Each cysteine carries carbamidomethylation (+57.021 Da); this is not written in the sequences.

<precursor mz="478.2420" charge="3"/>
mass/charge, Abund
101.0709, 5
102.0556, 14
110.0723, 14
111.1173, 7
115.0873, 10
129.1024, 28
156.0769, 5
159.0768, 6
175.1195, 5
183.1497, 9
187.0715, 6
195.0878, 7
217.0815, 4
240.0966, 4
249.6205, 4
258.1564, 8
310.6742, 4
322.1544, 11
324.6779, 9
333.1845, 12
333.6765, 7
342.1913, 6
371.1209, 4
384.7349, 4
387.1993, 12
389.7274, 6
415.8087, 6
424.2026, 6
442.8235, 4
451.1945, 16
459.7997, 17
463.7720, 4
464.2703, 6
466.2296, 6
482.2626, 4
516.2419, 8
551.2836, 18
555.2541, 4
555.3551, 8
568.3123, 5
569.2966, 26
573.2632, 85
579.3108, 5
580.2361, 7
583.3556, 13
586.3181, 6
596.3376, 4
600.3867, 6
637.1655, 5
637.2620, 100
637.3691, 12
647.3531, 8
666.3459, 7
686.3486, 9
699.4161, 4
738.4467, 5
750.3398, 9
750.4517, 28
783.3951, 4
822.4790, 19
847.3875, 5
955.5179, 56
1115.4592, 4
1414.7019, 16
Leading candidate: QEKLSPLGEEM(+15.99)R (prob. 99%)
Mods: oxidation on M11
Elemental formula: C59H101N17O22S
Monoisotopic mass: 1431.7028 Da
Precursor mass error: +1.0 ppm
Cleavages seen: 7 of 11
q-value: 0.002
Protein: Apolipoprotein A-I (APOA1, P02647)
Protein positions: 162-173
Organism: Homo sapiens
Neutral mass: 1431.704 Da
Order not fixed by the main ion series: Q1-S5
Peaks accounted for:
637.2620  y5
573.2632  y5-CH4SO
569.2966  b5-NH3
451.1945  y3
102.0556  immonium E
387.1993  y3-CH4SO
333.1845  b6-H2O 2+
322.1544  y2
750.3398  y6
686.3486  y6-CH4SO
516.2419  y4-CH4SO
258.1564  y2-CH4SO
580.2361  y4
333.6765  b6-NH3 2+
666.3459  b6-NH3
342.1913  b6 2+
424.2026  y7 2+
586.3181  b5
389.7274  b7-H2O 2+
568.3123  b5-H2O
579.3108  y10-H2O 2+
101.0709  a1
175.1195  y1
847.3875  y7
240.0966  b2-H2O
783.3951  y7-CH4SO
482.2626  b4-NH3

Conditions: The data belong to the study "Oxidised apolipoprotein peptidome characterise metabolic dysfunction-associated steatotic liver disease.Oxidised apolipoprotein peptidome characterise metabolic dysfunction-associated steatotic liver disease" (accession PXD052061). Material from Homo sapiens was analysed. The sample: material: serum. Enzyme: none (no digestion step). The experiment used Q Exactive as its mass spectrometer.